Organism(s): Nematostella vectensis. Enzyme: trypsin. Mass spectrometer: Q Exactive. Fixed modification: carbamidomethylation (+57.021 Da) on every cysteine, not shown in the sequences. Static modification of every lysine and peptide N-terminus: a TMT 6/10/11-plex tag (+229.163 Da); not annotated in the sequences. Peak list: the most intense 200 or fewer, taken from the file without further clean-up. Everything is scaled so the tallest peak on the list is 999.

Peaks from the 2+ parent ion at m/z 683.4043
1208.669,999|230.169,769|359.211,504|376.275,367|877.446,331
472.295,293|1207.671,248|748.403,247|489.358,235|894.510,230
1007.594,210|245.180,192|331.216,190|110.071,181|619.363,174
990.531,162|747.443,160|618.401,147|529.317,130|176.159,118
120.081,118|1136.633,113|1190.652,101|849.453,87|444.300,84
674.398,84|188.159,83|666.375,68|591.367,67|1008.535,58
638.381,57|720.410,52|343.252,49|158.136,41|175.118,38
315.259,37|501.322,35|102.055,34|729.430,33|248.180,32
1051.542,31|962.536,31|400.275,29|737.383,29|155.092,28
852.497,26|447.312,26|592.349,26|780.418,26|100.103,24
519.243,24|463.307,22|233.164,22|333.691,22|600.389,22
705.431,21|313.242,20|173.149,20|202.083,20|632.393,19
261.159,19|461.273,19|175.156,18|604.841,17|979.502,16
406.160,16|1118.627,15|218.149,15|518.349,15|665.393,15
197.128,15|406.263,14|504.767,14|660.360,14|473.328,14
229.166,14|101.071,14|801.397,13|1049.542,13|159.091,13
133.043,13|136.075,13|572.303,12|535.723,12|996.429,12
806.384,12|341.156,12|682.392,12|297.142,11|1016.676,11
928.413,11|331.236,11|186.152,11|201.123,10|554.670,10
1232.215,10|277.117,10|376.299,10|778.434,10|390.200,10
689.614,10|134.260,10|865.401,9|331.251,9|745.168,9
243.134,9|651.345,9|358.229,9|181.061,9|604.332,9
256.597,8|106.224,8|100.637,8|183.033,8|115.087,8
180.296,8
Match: ELFEELK
Chance of being right: 0.60
Close rivals: EIFEELK (0.40)
These differ only by I and L, which have the same mass.
Observed mass: 1364.794 Da
Explained peaks under the best match:
102.055 imm(E)
120.081 imm(F)
230.169 cleaved tag
233.164 internal LF-CO
243.134 internal EL
261.159 internal LF
277.117 internal FE
331.216 a1
359.211 b1
376.275 y1
390.200 internal LFE
406.160 internal FEE
444.300 a2
472.295 b2
489.358 y2
519.243 internal LFEE
591.367 a3
600.389 y3-H2O
618.401 y3
619.363 b3
674.398 precursor-H2O++
720.410 a4
729.430 y4-H2O
747.443 y4
748.403 b4
849.453 a5
877.446 b5
894.510 y5
962.536 a6
990.531 b6
1007.594 y6